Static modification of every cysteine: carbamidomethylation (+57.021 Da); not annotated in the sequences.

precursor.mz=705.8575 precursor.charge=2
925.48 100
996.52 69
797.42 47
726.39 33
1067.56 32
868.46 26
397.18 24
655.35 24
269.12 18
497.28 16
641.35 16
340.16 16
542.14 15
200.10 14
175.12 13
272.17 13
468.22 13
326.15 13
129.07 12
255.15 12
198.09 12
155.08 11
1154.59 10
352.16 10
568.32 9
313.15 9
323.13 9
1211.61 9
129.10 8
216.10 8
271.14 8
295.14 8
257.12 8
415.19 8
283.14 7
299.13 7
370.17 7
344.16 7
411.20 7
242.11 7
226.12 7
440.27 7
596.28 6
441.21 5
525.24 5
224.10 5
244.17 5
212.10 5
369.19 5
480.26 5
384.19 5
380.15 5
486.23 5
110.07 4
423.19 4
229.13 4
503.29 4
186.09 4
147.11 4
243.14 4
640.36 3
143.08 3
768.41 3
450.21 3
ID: GAAGSAAGAAASAGPAPR
Estimated probability: 0.99
Other candidates: none in contention
Mods: none | Formula: C57H95N21O21 | Calculated mass: 1409.7011 Da | Precursor mass error: -0.5 ppm | Matched intensity: 74% | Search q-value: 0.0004 | Residues the ladder does not order: G1-A2, G14-A16
Annotated peaks:
mz,ion
129.07,b2
143.08,int. AA
155.08,int. GP
175.12,y1
198.09,int. AGS-H2O
200.10,b3
216.10,int. AGS
226.12,int. AGP
229.13,a4
255.15,y2-NH3
257.12,b4
271.14,int. AAGA
272.17,y2
313.15,int. SAGP
326.15,b5-H2O
344.16,b5
397.18,b6-H2O
415.19,b6
468.22,b7-H2O
480.26,y5-NH3
486.23,b7
497.28,y5
525.24,b8-H2O
568.32,y6
596.28,b9-H2O
655.35,y7
726.39,y8
797.42,y9
868.46,y10
925.48,y11
996.52,y12
1067.56,y13
1154.59,y14
1211.61,y15

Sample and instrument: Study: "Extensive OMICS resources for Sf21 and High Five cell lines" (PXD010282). The study's record names Spodoptera frugiperda and Trichoplusia ni. The sample: strain: Sf21; material: cells; extract: tryptic peptides, high pH reversed-phase prefractionated; method: MaxQuant Andromeda peak list, HCD FTMS. Proteins were cut into peptides with trypsin. Charge deconvolution was applied to those fragments whose charge was readable.